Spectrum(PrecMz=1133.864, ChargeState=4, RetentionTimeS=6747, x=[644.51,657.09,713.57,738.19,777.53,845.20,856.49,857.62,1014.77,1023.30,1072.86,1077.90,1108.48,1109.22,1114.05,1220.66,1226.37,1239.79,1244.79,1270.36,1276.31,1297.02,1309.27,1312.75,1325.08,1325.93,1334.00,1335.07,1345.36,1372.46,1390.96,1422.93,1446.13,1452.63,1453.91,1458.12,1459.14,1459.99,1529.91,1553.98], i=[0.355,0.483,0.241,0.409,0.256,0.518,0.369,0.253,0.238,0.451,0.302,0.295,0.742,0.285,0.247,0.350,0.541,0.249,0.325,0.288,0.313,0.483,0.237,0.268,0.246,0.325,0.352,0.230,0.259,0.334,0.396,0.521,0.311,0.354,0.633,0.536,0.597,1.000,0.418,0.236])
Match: [TMTpro]-LHEEEIQELQAQIQEQ[Deamidated]HVQIDVDVSK[TMTpro]PDLTAALR - outside chance, 30% / [TMTpro]-LHEEEIQELQAQIQ[Deamidated]EQHVQIDVDVSK[TMTpro]PDLTAALR - outside chance, 15% / [TMTpro]-LHEEEIQELQAQIQEQHVQ[Deamidated]IDVDVSK[TMTpro]PDLTAALR - outside chance, 10% / [TMTpro]-LHEEEIQELQAQ[Deamidated]IQEQHVQIDVDVSK[TMTpro]PDLTAALR - outside chance, 10%
Annotation for the leading candidate:
m/z 644.51: y6
m/z 856.49: y8
m/z 738.19: y11++
m/z 845.20: y13++
m/z 1023.30: y16++
m/z 1072.86: y17++
m/z 1270.36: y20++
m/z 1334.00: y21++
m/z 1390.96: y22++
m/z 1372.46: y33+++
m/z 1312.75: b8
m/z 657.09: b8++
m/z 713.57: b9++
m/z 1553.98: b10
m/z 777.53: b10++
m/z 1244.79: b18++
m/z 1422.93: b21++
m/z 1529.91: b23++
m/z 1226.37: b26+++
m/z 1297.02: b28+++
m/z 857.62: y8 isotope

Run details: This one is from Homo sapiens. Recorded for this sample: strain: HEK293T; material: cultured cells; extract: AHA-labelled newly synthesized proteins, streptavidin enrichment. Digestion of the proteins employed trypsin. Instrument: Orbitrap Fusion Lumos, CID. The fragment scans are low resolution (about ±0.5 m/z).